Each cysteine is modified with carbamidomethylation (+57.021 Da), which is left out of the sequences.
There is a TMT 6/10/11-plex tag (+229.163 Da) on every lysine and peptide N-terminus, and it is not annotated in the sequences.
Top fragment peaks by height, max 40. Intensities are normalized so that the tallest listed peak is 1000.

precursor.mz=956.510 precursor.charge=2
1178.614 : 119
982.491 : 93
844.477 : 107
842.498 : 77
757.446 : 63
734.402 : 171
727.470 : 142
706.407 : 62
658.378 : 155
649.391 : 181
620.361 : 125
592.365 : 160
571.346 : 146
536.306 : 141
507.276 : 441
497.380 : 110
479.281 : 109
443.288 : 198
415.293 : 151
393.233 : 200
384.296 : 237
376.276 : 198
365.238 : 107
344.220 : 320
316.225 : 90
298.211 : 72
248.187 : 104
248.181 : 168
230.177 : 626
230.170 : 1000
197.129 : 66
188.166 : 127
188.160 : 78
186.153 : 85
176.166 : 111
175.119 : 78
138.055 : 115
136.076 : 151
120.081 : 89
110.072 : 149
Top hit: YNINPVSMDICK (very high)
Calculated mass: 1911.0000 Da
Share of listed intensity explained: 47%
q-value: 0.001
Protein: Alpha-aminoadipic semialdehyde synthase, mitochondrial (AASS, Q9UDR5)
Position in protein: 524-535
Residues the ladder does not order: P5-V6, S7-D9
Interpreted peaks:
imm(Y) 136.076
intact tag 230.170
a1 365.238
y1 376.276
b1 393.233
a2 479.281
b2 507.276
y2 536.306
a3 592.365
b3 620.361
y3 649.391
a4 706.407
b4 734.402
y6 982.491
y8 1178.614

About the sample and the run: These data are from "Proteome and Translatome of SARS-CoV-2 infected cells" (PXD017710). The sample analysed here came from Homo sapiens. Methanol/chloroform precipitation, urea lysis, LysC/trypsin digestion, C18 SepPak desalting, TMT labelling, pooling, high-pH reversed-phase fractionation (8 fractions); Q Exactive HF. Experimental condition: run type: fraction series; material: cells; fraction: 5. Digestion: trypsin. Fragmentation was carried out by HCD, with Q Exactive HF as the instrument.